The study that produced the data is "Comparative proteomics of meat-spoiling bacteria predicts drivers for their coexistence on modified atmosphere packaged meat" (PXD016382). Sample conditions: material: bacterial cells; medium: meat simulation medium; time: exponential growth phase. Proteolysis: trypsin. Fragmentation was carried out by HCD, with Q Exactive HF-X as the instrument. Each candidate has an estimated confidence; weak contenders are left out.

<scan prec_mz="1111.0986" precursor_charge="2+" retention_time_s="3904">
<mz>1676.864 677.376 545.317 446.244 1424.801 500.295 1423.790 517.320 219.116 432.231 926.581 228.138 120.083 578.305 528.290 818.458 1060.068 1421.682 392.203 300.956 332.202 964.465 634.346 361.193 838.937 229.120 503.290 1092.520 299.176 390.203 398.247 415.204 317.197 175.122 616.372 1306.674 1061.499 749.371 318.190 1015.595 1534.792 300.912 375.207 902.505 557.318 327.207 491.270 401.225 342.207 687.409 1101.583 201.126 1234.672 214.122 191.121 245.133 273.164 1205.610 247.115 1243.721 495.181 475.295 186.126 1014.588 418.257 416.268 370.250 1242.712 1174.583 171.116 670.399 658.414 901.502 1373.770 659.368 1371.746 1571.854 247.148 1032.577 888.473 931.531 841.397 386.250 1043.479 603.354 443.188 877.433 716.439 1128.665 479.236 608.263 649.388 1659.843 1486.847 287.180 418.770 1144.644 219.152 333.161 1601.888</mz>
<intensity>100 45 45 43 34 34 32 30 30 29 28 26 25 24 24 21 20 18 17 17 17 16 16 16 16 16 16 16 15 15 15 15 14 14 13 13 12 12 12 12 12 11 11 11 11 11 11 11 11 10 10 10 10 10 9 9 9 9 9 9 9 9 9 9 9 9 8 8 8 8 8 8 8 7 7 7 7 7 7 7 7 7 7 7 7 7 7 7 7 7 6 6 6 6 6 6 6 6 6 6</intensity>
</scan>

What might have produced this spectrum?
FALNVPDTETTTIMAIINEK
Estimated probability: 90%

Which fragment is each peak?
mz,ion
390.203,y3
503.290,y4
616.372,y5
687.409,y6
818.458,y7
931.531,y8
1032.577,y9
1234.672,y11
1676.864,y15
838.937,y15(2+)
888.473,y16(2+)
219.116,b2
332.202,b3
446.244,b4
545.317,b5
1534.792,b14
670.399,y6-17
1014.588,y9-18
1659.843,y15-17
528.290,b5-17
191.121,a2
517.320,a5
299.176,int(ALN)
327.207,int(LNV)
398.247,int(ALNV)
120.083,immonium F
Apparently also in the isolation window: VFGGLTLLDTLQSQDGMASLR/2 at m/z 1111.59, with y1 175.122, b2 247.148, b4 361.193, y6 634.346, y7 749.371, y8 877.433, y9 964.465, y10 1092.520, y11 1205.610, y13 1421.682